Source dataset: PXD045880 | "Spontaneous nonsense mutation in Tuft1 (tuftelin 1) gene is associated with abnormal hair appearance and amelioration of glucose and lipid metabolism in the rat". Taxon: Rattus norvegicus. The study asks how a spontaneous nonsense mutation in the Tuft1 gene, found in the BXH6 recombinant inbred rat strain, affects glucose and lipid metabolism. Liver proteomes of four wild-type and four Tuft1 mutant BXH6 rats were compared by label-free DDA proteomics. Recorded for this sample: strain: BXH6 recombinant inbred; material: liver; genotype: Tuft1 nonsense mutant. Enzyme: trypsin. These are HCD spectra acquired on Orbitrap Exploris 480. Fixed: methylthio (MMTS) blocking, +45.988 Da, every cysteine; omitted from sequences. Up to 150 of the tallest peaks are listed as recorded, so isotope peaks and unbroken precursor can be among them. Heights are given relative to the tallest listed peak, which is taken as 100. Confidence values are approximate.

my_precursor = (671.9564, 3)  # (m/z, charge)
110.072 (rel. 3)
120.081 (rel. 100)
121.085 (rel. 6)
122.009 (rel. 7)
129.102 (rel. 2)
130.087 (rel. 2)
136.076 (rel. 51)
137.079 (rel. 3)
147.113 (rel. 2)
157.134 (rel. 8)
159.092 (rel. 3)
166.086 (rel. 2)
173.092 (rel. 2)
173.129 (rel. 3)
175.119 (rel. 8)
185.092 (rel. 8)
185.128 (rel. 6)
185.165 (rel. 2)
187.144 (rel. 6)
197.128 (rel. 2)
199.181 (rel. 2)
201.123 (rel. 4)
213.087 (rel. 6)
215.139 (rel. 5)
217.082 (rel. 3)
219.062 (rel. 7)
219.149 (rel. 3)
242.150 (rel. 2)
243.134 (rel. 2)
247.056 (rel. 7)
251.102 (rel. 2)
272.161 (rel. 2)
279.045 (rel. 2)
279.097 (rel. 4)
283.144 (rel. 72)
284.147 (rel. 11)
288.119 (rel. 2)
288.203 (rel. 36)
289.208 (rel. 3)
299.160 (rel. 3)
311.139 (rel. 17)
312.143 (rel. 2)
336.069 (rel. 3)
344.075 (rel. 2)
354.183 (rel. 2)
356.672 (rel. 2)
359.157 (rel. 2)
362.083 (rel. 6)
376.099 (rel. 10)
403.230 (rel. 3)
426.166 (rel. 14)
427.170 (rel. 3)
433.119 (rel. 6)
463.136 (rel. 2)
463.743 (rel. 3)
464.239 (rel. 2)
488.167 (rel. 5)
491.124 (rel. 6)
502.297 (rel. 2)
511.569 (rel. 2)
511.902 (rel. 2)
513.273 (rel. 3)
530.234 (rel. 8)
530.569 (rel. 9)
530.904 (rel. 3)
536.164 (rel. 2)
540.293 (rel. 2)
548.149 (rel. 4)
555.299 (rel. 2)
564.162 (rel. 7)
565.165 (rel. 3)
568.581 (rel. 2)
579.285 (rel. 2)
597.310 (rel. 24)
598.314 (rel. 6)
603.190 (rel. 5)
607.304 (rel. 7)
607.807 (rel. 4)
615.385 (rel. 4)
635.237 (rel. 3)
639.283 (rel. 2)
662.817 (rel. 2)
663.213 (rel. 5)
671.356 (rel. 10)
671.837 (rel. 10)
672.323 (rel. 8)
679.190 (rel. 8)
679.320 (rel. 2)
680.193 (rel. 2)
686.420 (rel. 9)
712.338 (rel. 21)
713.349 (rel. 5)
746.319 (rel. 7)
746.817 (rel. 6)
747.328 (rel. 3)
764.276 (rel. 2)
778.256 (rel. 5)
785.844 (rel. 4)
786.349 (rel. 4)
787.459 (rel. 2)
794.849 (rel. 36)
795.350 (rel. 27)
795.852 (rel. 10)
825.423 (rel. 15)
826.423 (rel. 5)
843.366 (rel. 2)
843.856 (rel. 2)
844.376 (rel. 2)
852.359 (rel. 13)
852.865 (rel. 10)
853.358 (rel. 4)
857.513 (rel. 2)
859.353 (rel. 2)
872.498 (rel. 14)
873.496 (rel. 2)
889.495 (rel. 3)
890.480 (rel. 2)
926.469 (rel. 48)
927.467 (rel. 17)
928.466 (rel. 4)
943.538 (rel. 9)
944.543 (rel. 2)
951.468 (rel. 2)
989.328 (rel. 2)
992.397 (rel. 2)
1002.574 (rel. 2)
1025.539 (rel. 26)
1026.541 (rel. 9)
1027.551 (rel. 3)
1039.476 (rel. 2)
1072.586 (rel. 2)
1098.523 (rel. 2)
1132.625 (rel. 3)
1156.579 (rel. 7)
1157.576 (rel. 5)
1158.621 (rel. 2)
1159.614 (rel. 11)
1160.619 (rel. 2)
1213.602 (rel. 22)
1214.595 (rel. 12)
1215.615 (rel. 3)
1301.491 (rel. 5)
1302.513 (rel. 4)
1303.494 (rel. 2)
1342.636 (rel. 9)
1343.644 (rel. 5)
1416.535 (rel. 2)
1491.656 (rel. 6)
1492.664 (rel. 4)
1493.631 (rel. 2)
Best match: FYDPCEGMVTLDGHDIR, probability 99%
Molecular formula: C86H128N22O28S3; Intensity explained: 76%; Bond coverage: 15 of 16; Precursor neutral mass: 2012.847 Da; Order not fixed by the main ion series: F1-Y2
Fragment ions: 175.119 = y1; 288.203 = y2; 403.230 = y3; 540.293 = y4; 597.310 = y5; 299.160 = y5(2+); 712.338 = y6; 356.672 = y6(2+); 825.423 = y7; 926.469 = y8; 463.743 = y8(2+); 1025.539 = y9; 513.273 = y9(2+); 1156.579 = y10; 1213.602 = y11; 607.304 = y11(2+); 1342.636 = y12; 746.319 = y13(2+); 794.849 = y14(2+); 530.234 = y14(3+); 852.359 = y15(2+); 568.581 = y15(3+); 311.139 = b2; 426.166 = b3; 989.328 = b8; 1302.513 = b11; 662.817 = y12-H2O(2+); 785.844 = y14-H2O(2+); 843.366 = y15-H2O(2+); 843.856 = y15-NH3(2+); 283.144 = a2; 173.129 = int VT-CO; 185.092 = int DP-CO; 187.144 = int TL-CO; 197.128 = int TL-H2O; 201.123 = int VT; 213.087 = int DP; 215.139 = int TL; 219.062 = int PC-CO; 247.056 = int PC; 251.102 = int YD-CO; 279.045 = int CE; 279.097 = int YD; 336.069 = int CEG; 362.083 = int DPC; 376.099 = int PCE; 433.119 = int PCEG; 491.124 = int DPCE; 564.162 = int PCEGM; 110.072 = imm H; 120.081 = imm F; 136.076 = imm Y; 121.085 = imm F isotope; 137.079 = imm Y isotope; 284.147 = a2 isotope; 289.208 = y2 isotope; 312.143 = b2 isotope; 427.170 = b3 isotope; 530.569 = y14(3+) isotope; 530.904 = y14(3+) 2nd isotope; 565.165 = int PCEGM isotope; 598.314 = y5 isotope; 607.807 = y11(2+) isotope; 746.817 = y13(2+) isotope; 786.349 = y14-H2O(2+) isotope; 795.350 = y14(2+) isotope; 795.852 = y14(2+) 2nd isotope; 826.423 = y7 isotope; 852.865 = y15(2+) isotope; 927.467 = y8 isotope; 928.466 = y8 2nd isotope; 1026.541 = y9 isotope; 1027.551 = y9 2nd isotope; 1157.576 = y10 isotope; 1214.595 = y11 isotope; 1343.644 = y12 isotope